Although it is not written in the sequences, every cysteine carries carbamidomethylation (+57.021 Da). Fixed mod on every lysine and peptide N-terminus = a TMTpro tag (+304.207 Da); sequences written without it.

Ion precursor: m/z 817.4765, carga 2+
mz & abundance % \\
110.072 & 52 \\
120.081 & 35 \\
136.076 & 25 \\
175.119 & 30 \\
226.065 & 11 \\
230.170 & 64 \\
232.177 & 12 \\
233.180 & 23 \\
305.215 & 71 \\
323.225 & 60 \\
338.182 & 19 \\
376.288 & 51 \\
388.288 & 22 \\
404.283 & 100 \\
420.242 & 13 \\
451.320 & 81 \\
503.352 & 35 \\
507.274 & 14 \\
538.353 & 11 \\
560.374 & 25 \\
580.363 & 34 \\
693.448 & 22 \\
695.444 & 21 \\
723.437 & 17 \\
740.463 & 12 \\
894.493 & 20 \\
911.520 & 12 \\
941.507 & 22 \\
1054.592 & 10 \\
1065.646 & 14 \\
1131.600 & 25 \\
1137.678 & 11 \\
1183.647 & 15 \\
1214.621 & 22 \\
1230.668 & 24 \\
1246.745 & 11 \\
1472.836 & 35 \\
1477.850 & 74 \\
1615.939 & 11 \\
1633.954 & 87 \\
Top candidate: VVGYW[+31.9898]IEK
Match confidence: fairly high
Modifications: dioxidation on W5
Precursor error: +0.7 ppm
Share of listed intensity explained: 54%
Backbone bonds with an ion: 7 of 7
Species: Python bivittatus
Order taken from the database: none
Peaks accounted for: b1 at 404.283, p at 1633.954, y1 at 451.320, cleaved tag at 305.215, a1 at 376.288, b2 at 503.352, y2 at 580.363, b3 at 560.374, immonium Y at 136.076, y6 at 1131.600, y7 at 1230.668, y3 at 693.448, b5 at 941.507, a4 at 695.444, y4-17 at 894.493, b4 at 723.437, y4 at 911.520, b6 at 1054.592

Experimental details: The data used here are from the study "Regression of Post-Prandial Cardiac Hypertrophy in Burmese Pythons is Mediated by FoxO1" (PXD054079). Material from Python bivittatus was analysed. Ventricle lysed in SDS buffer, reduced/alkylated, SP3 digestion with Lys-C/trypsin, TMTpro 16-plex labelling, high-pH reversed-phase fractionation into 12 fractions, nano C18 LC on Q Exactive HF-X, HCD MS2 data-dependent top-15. Experimental condition: material: heart ventricle tissue; mixed: pooled feeding timepoints (TMT multiplex). Cleavage enzyme: trypsin. Instrument = Q Exactive HF-X. Where isotope peaks gave a fragment's charge, it was converted to its singly charged m/z.